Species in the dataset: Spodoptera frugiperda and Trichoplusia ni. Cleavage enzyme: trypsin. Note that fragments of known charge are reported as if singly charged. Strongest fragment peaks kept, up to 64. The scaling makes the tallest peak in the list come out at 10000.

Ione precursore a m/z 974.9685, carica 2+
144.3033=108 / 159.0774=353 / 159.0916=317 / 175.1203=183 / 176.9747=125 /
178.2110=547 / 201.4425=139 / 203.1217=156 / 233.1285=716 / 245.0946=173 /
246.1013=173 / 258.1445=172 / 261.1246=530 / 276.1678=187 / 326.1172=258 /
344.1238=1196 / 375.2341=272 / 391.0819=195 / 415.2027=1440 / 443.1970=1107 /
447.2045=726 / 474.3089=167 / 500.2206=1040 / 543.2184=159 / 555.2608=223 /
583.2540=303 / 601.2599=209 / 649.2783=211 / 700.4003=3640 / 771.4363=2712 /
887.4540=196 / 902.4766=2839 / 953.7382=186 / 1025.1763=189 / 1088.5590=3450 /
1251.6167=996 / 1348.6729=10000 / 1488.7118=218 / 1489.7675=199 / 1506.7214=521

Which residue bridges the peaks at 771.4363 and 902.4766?
The difference is 131.0403, which corresponds to methionine (M), residue mass 131.0405.

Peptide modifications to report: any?
Yes, specifically cyclisation to pyroglutamate on the N-terminus.

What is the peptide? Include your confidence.
[Gln->pyro-Glu]-QTMVGTPYWMAPEVVTR, probability 99%

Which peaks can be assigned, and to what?
159.0774 int. GT | 159.0916 imm(W) | 175.1203 y1 | 233.1285 int. PY-CO | 258.1445 int. VGT | 261.1246 int. PY | 276.1678 y2 | 326.1172 b3-H2O | 344.1238 b3 | 375.2341 y3 | 415.2027 a4 | 443.1970 b4 | 447.2045 int. PYW | 474.3089 y4 | 500.2206 b5 | 583.2540 b6-H2O | 601.2599 b6 | 649.2783 int. PYWMA | 700.4003 y6 | 771.4363 y7 | 902.4766 y8 | 1088.5590 y9 | 1251.6167 y10 | 1348.6729 y11 | 1488.7118 y13-H2O | 1506.7214 y13

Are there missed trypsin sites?
None present.

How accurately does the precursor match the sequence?
The calculated m/z equals 974.9684; accordingly, the error equals +0.1 ppm.

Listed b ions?
b3, b4, b5 and b6.

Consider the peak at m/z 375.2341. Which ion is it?
That's y3 at m/z 375.2341, in other words the last 3 residues (VTR), charge 1+.